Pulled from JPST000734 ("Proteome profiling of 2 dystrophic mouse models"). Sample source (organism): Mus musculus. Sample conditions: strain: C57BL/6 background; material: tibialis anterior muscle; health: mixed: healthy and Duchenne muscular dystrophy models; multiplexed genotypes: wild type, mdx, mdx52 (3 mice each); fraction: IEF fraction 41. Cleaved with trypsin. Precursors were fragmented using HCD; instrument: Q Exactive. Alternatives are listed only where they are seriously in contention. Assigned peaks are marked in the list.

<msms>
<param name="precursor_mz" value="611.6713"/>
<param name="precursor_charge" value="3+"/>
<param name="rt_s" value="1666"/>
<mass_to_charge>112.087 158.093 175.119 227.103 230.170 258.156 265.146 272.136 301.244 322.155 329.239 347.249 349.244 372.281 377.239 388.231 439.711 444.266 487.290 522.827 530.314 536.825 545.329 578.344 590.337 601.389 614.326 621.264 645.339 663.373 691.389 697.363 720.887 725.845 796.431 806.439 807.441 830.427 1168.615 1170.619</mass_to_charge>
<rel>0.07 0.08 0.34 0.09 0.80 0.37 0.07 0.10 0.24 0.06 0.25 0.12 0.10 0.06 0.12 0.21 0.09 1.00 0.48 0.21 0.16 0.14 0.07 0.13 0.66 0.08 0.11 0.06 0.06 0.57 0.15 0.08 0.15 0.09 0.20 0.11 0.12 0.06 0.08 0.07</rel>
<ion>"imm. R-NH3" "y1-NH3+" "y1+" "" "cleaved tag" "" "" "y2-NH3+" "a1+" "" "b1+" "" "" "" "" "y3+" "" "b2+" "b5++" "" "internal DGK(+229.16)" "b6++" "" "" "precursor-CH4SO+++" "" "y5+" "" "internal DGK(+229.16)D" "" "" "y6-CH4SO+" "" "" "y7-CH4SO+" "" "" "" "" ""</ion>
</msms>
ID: (+229.16)-VDGK(+229.16)DVM(+15.99)PEVNR [0.99]
PTMs: a TMT 6/10/11-plex tag on the N-terminus, a TMT 6/10/11-plex tag on K4 and oxidation on M7
Calculated monoisotopic mass: 1831.9868 Da
Precursor error: +2.9 ppm
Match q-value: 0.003
Observed mass: 1831.992 Da